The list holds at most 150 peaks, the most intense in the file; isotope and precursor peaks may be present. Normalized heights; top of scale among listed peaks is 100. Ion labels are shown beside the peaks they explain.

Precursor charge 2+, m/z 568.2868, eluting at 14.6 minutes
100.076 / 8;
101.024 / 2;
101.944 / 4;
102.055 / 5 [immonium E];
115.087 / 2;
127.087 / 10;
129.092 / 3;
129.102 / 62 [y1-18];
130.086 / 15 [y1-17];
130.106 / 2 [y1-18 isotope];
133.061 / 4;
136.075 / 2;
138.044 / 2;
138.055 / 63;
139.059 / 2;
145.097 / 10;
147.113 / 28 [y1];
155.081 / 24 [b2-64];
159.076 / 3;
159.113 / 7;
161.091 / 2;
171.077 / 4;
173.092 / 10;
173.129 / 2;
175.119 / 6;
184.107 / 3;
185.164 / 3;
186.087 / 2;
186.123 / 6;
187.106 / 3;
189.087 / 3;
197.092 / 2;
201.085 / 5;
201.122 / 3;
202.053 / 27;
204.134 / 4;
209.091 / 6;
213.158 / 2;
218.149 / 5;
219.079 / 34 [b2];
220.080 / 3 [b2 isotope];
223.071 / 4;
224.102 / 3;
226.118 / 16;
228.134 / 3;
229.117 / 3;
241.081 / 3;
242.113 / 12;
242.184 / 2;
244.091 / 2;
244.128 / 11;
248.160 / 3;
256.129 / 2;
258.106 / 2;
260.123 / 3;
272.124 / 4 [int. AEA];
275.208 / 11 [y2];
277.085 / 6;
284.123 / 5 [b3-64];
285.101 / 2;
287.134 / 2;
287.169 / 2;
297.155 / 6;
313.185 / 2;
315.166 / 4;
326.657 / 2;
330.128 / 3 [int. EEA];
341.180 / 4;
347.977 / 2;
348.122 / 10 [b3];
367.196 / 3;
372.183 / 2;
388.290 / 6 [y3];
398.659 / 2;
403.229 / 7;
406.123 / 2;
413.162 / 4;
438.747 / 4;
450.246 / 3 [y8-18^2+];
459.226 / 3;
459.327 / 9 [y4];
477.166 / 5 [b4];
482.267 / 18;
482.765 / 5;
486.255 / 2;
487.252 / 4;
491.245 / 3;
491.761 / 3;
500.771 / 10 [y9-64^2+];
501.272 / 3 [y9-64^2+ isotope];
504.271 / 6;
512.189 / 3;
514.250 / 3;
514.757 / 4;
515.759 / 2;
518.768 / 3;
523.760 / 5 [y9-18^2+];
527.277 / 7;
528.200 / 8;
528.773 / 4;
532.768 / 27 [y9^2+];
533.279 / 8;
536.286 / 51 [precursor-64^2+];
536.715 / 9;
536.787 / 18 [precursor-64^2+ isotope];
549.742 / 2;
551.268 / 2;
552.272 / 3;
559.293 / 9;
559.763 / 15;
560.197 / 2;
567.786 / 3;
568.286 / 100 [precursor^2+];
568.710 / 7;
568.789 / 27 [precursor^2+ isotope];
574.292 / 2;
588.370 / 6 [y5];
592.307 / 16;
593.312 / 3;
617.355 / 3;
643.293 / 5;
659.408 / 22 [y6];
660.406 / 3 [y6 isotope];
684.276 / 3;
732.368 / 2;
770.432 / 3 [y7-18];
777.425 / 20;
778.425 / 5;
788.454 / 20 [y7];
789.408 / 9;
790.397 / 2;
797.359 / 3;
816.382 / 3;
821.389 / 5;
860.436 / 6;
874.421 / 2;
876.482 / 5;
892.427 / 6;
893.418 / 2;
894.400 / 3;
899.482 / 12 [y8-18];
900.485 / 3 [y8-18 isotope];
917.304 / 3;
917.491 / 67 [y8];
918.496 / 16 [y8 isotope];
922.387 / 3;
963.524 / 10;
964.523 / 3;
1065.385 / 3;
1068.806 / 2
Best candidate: AM[Oxidation]EEAEALKK, confident, 99%
PTMs: oxidation on M2
Formula: C47H82N12O18S
Calculated monoisotopic mass: 1134.5591 Da
Precursor error: -0.0 ppm
Matched intensity: 50%
Cleavages seen: 9 of 9
Neutral mass: 1134.559 Da

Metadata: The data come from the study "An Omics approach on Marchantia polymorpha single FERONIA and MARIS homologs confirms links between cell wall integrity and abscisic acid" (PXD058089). Organism(s): Marchantia polymorpha. Experimental condition: run type: fraction series; material: thallus with rhizoids; pooled conditions: Tak-1, Tak-2, Mpfer-1, Mpmri-1; extract: strong cation exchange fractionation; fraction: SCX fraction 5. Cleaved with trypsin. Fragmentation by HCD; spectra measured on Q Exactive Plus.